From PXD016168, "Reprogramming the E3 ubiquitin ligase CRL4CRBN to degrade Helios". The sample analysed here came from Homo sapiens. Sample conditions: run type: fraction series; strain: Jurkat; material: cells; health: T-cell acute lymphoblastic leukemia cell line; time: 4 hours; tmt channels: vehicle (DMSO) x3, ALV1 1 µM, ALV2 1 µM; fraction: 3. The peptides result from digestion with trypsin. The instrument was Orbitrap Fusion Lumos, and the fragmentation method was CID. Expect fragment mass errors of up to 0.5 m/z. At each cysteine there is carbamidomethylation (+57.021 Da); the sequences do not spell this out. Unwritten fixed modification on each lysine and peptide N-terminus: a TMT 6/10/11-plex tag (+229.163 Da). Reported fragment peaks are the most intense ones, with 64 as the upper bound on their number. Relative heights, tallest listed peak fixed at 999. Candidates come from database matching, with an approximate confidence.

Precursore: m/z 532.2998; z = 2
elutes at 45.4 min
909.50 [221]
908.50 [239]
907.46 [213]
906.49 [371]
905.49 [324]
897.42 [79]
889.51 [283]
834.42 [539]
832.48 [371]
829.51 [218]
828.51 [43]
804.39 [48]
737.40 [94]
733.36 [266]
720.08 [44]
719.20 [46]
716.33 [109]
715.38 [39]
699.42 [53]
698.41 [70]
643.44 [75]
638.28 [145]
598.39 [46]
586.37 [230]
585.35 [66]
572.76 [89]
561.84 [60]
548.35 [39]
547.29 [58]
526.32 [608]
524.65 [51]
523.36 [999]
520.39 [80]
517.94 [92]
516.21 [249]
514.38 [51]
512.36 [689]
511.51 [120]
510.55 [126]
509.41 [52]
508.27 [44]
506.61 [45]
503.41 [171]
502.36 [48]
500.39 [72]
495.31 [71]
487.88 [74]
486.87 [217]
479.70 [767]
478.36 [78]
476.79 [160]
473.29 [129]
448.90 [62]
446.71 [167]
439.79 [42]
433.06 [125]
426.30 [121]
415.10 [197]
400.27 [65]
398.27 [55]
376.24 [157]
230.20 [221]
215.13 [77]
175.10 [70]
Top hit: PVCFVGR, probability 0.99
Formula: C45[13C]4H79N12[15N]O11S | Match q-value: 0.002 | Source protein: Replication protein A 14 kDa subunit (RPA3, P35244) | Taxon: Homo sapiens
Ions assigned:
909.50 [221] "unassigned"
908.50 [239] "unassigned"
907.46 [213] "unassigned"
906.49 [371] "unassigned"
905.49 [324] "unassigned"
897.42 [79] "unassigned"
889.51 [283] "b_6+"
834.42 [539] "unassigned"
832.48 [371] "b_5+"
829.51 [218] "unassigned"
828.51 [43] "unassigned"
804.39 [48] "unassigned"
737.40 [94] "y_6+"
733.36 [266] "b_4+"
720.08 [44] "unassigned"
719.20 [46] "unassigned"
716.33 [109] "unassigned"
715.38 [39] "b_4-H2O+"
699.42 [53] "unassigned"
698.41 [70] "unassigned"
643.44 [75] "unassigned"
638.28 [145] "y_5+"
598.39 [46] "unassigned"
586.37 [230] "b_3+"
585.35 [66] "unassigned"
572.76 [89] "unassigned"
561.84 [60] "unassigned"
548.35 [39] "unassigned"
547.29 [58] "unassigned"
526.32 [608] "unassigned"
524.65 [51] "unassigned"
523.36 [999] "precursor-H2O++"
520.39 [80] "unassigned"
517.94 [92] "unassigned"
516.21 [249] "unassigned"
514.38 [51] "unassigned"
512.36 [689] "unassigned"
511.51 [120] "unassigned"
510.55 [126] "unassigned"
509.41 [52] "unassigned"
508.27 [44] "unassigned"
506.61 [45] "unassigned"
503.41 [171] "unassigned"
502.36 [48] "unassigned"
500.39 [72] "unassigned"
495.31 [71] "unassigned"
487.88 [74] "unassigned"
486.87 [217] "unassigned"
479.70 [767] "unassigned"
478.36 [78] "y_4+"
476.79 [160] "unassigned"
473.29 [129] "unassigned"
448.90 [62] "unassigned"
446.71 [167] "unassigned"
439.79 [42] "unassigned"
433.06 [125] "unassigned"
426.30 [121] "b_2+"
415.10 [197] "unassigned"
400.27 [65] "unassigned"
398.27 [55] "a_2+"
376.24 [157] "unassigned"
230.20 [221] "unassigned"
215.13 [77] "y_2-NH3+"
175.10 [70] "y_1+"